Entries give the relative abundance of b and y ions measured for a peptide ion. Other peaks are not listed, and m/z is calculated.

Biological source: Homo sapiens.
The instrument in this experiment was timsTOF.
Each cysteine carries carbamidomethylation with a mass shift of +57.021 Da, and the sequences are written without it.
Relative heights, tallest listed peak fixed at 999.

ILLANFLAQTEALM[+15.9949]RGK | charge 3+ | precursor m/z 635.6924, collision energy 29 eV
227.175 : 442 b2
340.259 : 839 b3
690.869 : 845 y12^2
691.392 : 493 y6
783.409 : 999 y14^2
839.951 : 589 y15^2
896.493 : 173 y16^2

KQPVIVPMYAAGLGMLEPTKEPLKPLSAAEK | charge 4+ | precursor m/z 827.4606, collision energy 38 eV
358.203 : 750 y7^2
381.747 : 497 b7^2
447.267 : 489 b8^2
505.262 : 545 y5
528.799 : 292 b9^2
564.318 : 284 b10^2
566.366 : 262 b5
618.346 : 279 y6
628.347 : 537 b12^2
665.434 : 999 b6
684.889 : 222 b13^2
713.400 : 576 b14^2
715.398 : 144 y7
754.938 : 380 y14^2
819.459 : 803 y15^2
835.462 : 454 b16^2
876.001 : 528 y16^2
893.528 : 454 b8
941.521 : 336 y17^2
970.032 : 292 y18^2
1026.574 : 493 y19^2
1053.630 : 161 y10
1055.085 : 353 y20^2
1056.591 : 236 b9
1090.603 : 545 y21^2
1127.602 : 222 b21^2
1127.628 : 161 b10
1182.673 : 244 y11
1198.665 : 153 b11
1255.687 : 100 b12
1321.700 : 231 y25^2

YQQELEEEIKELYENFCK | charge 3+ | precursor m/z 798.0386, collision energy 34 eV
292.129 : 526 b2
307.143 : 289 y2
420.188 : 122 b3
454.212 : 153 y3
549.230 : 128 b4
568.255 : 94 y4
615.795 : 132 y9^2
645.814 : 352 b10^2
662.314 : 174 b5
672.337 : 239 y10^2
697.297 : 136 y5
710.336 : 188 b11^2
736.858 : 63 y11^2
766.878 : 203 b12^2
791.357 : 54 b6
801.379 : 140 y12^2
860.361 : 109 y6
865.901 : 366 y13^2
912.931 : 119 b14^2
920.400 : 128 b7
922.443 : 280 y14^2
969.952 : 151 b15^2
973.445 : 155 y7
986.964 : 333 y15^2
1043.486 : 253 b16^2
1049.442 : 61 b8
1050.993 : 999 y16^2
1102.487 : 191 y8
1115.023 : 176 y17^2
1123.502 : 190 b17^2
1162.526 : 92 b9
1230.582 : 113 y9

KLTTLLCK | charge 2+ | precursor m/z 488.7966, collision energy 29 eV
242.186 : 154 b2
307.143 : 333 y2
343.234 : 282 b3
420.228 : 251 y3
444.282 : 84 b4
533.312 : 105 y4
557.366 : 135 b5
634.359 : 611 y5
670.450 : 150 b6
735.407 : 999 y6
830.480 : 299 b7
848.491 : 761 y7

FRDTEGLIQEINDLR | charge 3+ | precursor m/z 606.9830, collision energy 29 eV
517.273 : 999 y4
530.775 : 715 b9^2
595.296 : 414 b10^2
630.357 : 238 y5
649.294 : 403 b5
706.315 : 914 b6
759.400 : 165 y6
819.400 : 477 b7
887.458 : 272 y7
932.484 : 153 b8

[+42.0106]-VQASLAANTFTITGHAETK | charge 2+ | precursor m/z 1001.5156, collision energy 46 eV
270.145 : 999 b2
341.182 : 932 b3
377.203 : 772 y3
428.214 : 252 b4
541.298 : 613 b5
585.299 : 453 y5
612.335 : 411 b6
642.321 : 646 y6
683.372 : 487 b7
743.368 : 218 y7
797.415 : 504 b8
898.463 : 504 b9
1319.659 : 269 y12
1390.696 : 294 y13

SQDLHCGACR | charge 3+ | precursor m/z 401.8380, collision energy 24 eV
380.652 : 669 y6^2
406.187 : 486 y3
437.195 : 596 y7^2
463.208 : 655 y4
494.708 : 467 y8^2
558.737 : 641 y9^2
581.268 : 467 b5
623.239 : 999 y5
760.298 : 490 y6
798.320 : 353 b7

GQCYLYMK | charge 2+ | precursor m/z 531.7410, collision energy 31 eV
278.153 : 348 y2
346.118 : 275 b3
441.217 : 460 y3
554.301 : 647 y4
717.364 : 261 y5
877.395 : 999 y6

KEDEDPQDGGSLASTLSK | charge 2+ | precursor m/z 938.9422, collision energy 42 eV
258.145 : 989 b2
373.172 : 656 b3
502.214 : 607 b4
535.309 : 450 y5
957.380 : 529 b8
1158.455 : 754 b11
1375.670 : 421 y14
1504.713 : 999 y15
1619.740 : 421 y16

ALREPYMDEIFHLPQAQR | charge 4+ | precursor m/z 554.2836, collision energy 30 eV
284.166 : 919 b5^2
341.230 : 645 b3
365.698 : 822 b6^2
425.238 : 817 y7^2
470.272 : 662 b4
488.731 : 462 b8^2
498.772 : 531 y8^2
502.273 : 514 y4
567.325 : 263 b5
599.326 : 999 y5
619.836 : 428 y10^2
677.349 : 377 y11^2
712.410 : 377 y6
730.388 : 582 b6
996.537 : 325 y8